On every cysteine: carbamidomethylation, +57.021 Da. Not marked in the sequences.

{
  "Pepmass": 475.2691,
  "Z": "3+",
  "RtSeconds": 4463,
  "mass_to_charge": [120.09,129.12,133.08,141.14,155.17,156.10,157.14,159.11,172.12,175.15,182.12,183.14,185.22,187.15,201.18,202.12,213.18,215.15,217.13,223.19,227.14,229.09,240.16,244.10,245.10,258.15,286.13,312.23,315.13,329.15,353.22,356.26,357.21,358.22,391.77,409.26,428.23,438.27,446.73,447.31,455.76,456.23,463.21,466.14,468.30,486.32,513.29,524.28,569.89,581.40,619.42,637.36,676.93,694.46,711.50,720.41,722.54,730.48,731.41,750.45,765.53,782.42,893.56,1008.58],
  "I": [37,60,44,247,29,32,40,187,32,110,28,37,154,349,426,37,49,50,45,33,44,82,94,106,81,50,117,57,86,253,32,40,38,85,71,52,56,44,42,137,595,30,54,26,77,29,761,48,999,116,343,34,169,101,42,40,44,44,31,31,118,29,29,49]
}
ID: ADVLDQALLRPGR
Conf.: firm
Chemical formula: C61H106N20O19
Theoretical neutral mass: 1422.7943 Da
Cleavages seen: 9 of 12
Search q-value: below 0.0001
Protein: AAA+ ATPase domain-containing protein (AB1Y20_006266, A0AB34J1D8)
Location: 351-363
Neutral mass: 1422.785 Da
Peak assignments: y1-H2O+ (157.14), a2+ (159.11), y1+ (175.15), b2+ (187.15), y2-NH3+ (215.15), a3+ (258.15), b3+ (286.13), y3+ (329.15), y6++ (356.26), y7++ (391.77), y8++ (455.76), y4-NH3+ (468.30), y9++ (513.29), y10++ (569.89), y5-NH3+ (581.40), y11++ (619.42), y12++ (676.93), y6-NH3+ (694.46), y6+ (711.50), y7-NH3+ (765.53), y7+ (782.42)

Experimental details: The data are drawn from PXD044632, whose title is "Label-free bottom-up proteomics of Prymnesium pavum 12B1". This sample is of Prymnesium parvum origin. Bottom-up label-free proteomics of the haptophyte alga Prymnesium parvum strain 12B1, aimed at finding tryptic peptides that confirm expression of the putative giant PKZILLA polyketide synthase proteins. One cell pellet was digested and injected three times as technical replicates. Recorded for this sample: strain: 12B1; material: lyophilized cell pellet; extract: tryptic peptides (urea/SDS lysate). For digestion, trypsin was used. The spectra come from Orbitrap Fusion, and fragmentation was by HCD. Fragment m/z values are accurate only to about 0.5.